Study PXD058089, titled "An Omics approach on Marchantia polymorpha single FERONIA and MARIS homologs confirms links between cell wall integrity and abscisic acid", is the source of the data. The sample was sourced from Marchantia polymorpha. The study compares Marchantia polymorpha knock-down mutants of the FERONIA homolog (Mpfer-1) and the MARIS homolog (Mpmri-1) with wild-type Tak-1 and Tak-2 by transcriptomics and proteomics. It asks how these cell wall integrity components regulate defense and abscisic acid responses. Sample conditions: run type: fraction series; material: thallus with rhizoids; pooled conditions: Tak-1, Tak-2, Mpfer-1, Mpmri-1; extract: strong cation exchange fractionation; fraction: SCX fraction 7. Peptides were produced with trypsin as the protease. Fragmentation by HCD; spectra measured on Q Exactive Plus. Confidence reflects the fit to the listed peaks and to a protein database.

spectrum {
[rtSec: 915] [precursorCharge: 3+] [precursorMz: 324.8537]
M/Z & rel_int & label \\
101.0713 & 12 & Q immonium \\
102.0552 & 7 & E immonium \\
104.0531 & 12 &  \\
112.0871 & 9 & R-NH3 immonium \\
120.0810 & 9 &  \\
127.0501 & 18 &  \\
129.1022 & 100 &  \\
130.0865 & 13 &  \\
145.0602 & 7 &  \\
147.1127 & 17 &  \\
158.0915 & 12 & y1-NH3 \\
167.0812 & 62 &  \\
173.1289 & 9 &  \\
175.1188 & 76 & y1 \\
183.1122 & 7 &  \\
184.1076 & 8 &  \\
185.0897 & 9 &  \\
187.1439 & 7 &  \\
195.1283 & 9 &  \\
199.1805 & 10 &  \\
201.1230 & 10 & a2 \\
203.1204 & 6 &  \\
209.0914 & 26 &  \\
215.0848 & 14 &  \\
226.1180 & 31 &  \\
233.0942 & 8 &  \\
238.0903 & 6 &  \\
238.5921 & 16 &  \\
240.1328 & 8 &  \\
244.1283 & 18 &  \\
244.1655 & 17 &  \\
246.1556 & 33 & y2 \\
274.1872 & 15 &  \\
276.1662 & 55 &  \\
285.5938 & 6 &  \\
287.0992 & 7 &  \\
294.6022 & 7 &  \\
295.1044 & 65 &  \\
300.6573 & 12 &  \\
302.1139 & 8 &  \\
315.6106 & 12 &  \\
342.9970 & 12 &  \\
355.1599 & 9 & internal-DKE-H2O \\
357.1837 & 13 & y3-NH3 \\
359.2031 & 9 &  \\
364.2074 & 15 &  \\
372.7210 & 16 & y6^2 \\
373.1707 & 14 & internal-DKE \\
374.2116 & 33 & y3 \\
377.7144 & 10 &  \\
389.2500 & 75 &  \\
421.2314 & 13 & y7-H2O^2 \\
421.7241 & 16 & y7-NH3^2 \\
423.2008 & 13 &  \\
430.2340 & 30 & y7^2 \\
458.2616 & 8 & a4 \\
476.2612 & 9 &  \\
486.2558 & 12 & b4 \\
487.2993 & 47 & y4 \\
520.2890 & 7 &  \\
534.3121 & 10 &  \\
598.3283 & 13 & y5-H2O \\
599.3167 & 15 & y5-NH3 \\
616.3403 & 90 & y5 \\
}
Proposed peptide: LDKEIQAR (confidence 0.99)
Mods: none
Theoretical neutral mass: 971.5400 Da
Precursor error: -0.7 ppm
Matched intensity: 38%
Order taken from the database: none